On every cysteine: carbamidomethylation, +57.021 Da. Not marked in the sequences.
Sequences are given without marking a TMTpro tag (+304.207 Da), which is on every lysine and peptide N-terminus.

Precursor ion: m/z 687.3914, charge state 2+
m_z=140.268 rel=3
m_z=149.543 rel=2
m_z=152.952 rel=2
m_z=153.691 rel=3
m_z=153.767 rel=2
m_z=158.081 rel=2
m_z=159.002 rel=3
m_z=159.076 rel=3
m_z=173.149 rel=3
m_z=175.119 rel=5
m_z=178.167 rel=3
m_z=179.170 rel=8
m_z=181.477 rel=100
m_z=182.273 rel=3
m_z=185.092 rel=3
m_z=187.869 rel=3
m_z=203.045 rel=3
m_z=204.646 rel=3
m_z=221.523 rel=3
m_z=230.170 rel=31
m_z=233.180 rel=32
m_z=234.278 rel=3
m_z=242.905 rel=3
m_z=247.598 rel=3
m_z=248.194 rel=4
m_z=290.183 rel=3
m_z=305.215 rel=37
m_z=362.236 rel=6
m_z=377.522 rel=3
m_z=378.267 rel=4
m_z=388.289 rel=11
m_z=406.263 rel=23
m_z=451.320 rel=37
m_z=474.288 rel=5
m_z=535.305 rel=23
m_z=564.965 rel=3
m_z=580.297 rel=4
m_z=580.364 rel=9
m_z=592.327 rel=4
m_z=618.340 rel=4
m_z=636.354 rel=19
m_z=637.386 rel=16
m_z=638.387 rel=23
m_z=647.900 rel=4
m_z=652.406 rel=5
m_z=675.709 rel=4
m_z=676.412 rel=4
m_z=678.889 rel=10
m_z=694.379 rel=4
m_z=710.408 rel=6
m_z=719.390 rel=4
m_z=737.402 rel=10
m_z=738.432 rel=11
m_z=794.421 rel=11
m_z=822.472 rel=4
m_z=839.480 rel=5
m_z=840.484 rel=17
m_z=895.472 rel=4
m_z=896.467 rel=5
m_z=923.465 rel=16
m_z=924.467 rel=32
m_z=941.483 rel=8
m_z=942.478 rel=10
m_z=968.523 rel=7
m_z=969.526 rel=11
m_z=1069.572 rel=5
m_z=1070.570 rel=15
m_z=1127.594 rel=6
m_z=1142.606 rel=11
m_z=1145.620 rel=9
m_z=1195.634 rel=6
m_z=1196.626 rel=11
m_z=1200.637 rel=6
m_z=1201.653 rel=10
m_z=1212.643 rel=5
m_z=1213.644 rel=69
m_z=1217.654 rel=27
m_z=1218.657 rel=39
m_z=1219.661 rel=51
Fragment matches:
305.215 → tag ion
378.267 → a1
406.263 → b1
451.320 → y1
535.305 → b2
580.364 → y2
618.340 → b3-H2O
636.354 → b3
637.386 → y3
719.390 → b4-H2O
737.402 → b4
738.432 → y4
794.421 → b5
839.480 → y5
895.472 → a6
923.465 → b6
968.523 → y6
Interpretation: TETTGEK (high, 99%)
Modifications: only the fixed ones; Formula: C46[13C]14H102N10[15N]4O21; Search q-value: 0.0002; Neutral mass: 1372.768 Da; Order taken from the database: none

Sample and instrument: The study covers Homo sapiens and Mus musculus. Sample details: run type: fraction series; material: hippocampus; tmt channels: wild type and Crbn knockout mice (4 each); fraction: 10. The enzyme used for digestion was trypsin. Instrument used: Orbitrap Eclipse. Fragmentation used: HCD.